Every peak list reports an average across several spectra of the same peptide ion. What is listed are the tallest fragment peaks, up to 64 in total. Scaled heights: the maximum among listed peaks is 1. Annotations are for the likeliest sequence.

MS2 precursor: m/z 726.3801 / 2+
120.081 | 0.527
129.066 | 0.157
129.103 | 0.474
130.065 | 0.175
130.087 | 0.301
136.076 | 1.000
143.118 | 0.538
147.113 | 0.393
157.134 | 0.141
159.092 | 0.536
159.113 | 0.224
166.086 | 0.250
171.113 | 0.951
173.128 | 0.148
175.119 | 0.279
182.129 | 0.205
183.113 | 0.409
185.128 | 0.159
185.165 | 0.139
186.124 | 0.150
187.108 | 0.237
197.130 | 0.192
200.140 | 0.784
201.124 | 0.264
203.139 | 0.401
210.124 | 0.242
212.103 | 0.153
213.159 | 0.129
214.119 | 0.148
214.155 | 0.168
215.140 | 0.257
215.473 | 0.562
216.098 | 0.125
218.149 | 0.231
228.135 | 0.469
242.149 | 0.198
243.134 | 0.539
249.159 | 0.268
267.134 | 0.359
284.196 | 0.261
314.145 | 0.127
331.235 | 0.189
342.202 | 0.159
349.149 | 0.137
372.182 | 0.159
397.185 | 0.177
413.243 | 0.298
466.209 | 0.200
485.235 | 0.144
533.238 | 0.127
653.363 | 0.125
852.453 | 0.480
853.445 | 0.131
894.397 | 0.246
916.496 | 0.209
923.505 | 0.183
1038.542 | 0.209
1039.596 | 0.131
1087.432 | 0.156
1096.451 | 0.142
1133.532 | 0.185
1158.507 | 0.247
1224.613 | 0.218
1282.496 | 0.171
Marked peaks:
| m/z | ion |
|---|---|
| 129.103 | y1-H2O |
| 130.087 | y1-NH3 |
| 136.076 | imm. Y |
| 147.113 | y1 |
| 159.092 | imm. W |
| 200.140 | a2 |
| 201.124 | y2-NH3 |
| 210.124 | b2-H2O |
| 218.149 | y2 |
| 228.135 | b2 |
| 331.235 | y3 |
| 397.185 | b3-NH3 |
| 852.453 | y8 |
| 853.445 | y8 iso1 |
| 1038.542 | y10 |
| 1224.613 | y11 |
Top hit: QVWSVGYATELAK 0.99
Calculated monoisotopic mass: 1450.7456 Da; Backbone bonds with an ion: 6 of 12; Protein match: Prophage integrase IntS (intS, P37326); Location: 106-118; Taxon: Escherichia coli; Stretches of unproven order: Q1-V2, S4-V5, G6-E10

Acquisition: The sample under study is from Escherichia coli. MS2 fragmentation method: HCD.